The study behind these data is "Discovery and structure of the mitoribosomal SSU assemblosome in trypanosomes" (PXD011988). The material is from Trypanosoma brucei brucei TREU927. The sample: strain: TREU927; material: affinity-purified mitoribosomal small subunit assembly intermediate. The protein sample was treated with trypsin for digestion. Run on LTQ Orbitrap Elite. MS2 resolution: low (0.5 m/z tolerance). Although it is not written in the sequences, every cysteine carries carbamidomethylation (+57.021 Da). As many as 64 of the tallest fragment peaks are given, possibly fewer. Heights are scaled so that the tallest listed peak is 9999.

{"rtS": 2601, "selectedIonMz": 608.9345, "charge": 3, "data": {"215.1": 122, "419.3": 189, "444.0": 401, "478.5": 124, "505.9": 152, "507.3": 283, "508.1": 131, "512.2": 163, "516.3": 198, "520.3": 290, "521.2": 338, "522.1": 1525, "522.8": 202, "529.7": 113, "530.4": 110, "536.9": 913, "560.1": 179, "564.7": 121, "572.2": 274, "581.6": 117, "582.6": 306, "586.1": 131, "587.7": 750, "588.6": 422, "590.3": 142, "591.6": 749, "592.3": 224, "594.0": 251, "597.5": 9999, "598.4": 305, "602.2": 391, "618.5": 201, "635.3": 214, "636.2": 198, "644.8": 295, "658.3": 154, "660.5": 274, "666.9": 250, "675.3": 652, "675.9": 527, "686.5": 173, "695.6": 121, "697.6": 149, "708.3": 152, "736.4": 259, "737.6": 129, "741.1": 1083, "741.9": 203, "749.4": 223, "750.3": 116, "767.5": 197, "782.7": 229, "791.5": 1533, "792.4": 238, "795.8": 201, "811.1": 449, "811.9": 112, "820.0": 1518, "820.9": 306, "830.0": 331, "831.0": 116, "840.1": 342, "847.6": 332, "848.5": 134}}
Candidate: WGTMNYWHNDTFPR (99%)
Modified residues: none
Elemental formula: C84H109N23O22S
Monoisotopic mass: 1823.7838 Da
Source protein: Uncharacterized protein (Tb11.47.0024, Q387C7)
Position in protein: 127-140
Residues the ladder does not order: N5-Y6, W7-H8, T11-R14
Fragment ions:
- y4, 520.3
- y5, 635.3
- y6, 749.4
- y8^2, 536.9
- y10^2, 675.3
- y11^2, 741.1
- y12^2, 791.5
- y13^2, 820.0
- y12-18^3, 522.1
- b6-17, 736.4
- y6+i, 750.3